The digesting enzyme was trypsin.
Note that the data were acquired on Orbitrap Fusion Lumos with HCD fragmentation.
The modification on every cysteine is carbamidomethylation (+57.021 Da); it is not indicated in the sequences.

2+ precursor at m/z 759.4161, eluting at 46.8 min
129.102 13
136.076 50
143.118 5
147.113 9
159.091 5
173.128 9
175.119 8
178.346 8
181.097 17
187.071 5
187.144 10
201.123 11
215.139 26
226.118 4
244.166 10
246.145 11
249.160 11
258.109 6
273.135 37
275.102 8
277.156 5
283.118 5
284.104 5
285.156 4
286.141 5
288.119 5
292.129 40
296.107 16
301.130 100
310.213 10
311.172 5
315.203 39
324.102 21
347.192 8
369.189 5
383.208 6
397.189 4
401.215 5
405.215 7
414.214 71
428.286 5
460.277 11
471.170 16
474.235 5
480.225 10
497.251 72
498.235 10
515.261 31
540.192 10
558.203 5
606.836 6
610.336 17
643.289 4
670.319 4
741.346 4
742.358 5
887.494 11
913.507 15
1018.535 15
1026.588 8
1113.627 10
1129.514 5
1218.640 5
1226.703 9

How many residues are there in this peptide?
The peptide is 15 residues long.

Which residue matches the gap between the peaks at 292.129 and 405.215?
It works out to 113.086, which fits leucine or isoleucine (L/I) (residue mass 113.084).

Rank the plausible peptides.
1. YQLSLGSGNGLIPAK	90%

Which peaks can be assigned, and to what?
129.102 [y(1)-H2O], 136.076 [Imm-Y], 147.113 [y(1)], 201.123 [y(2)-NH3], 275.102 [b(2)-NH3], 285.156 [internal-NGL], 292.129 [b(2)], 315.203 [y(3)], 405.215 [b(3)], 428.286 [y(4)], 474.235 [b(4)-H2O], 913.507 [y(10)], 1026.588 [y(11)], 1113.627 [y(12)], 1226.703 [y(13)]

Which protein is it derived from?
Glucan endo-1,3-beta-glucosidase 5 (At4g31140, Q9M088), residues 342 to 356 (not unique: other genes encoding it, 2).